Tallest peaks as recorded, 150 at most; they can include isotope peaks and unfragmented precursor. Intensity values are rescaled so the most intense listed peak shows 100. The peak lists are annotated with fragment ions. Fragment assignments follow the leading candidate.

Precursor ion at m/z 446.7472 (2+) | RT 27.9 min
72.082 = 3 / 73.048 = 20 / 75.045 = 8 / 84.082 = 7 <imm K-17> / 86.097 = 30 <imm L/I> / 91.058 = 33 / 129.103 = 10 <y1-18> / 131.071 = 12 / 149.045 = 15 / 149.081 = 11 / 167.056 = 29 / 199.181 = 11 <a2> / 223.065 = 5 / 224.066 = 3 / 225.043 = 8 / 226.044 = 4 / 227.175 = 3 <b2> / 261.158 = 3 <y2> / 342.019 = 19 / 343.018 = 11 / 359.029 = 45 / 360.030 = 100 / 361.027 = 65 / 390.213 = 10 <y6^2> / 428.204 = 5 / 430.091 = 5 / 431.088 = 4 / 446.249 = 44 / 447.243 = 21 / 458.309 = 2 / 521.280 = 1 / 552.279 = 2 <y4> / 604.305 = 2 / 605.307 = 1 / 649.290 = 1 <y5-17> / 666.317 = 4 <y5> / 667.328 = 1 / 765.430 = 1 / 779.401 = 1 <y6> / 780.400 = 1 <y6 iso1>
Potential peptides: {"LLNYQNK": "90%"}
PTMs: none | Chemical formula: C40H65N11O12 | Calculated monoisotopic mass: 891.4814 Da | Mass error: -1.8 ppm | Share of listed intensity explained: 15% | Bonds covered: 4 of 6 | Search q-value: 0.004 | Species: Plasmodium falciparum | Order taken from the database: Y4-Q5, N6-K7

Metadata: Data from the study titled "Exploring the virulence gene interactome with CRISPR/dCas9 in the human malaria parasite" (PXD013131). Sample source (organism): Plasmodium falciparum 3D7. Recorded for this sample: strain: 3D7. The proteins underwent trypsin digestion. Precursors were fragmented using HCD; instrument: Q Exactive HF-X.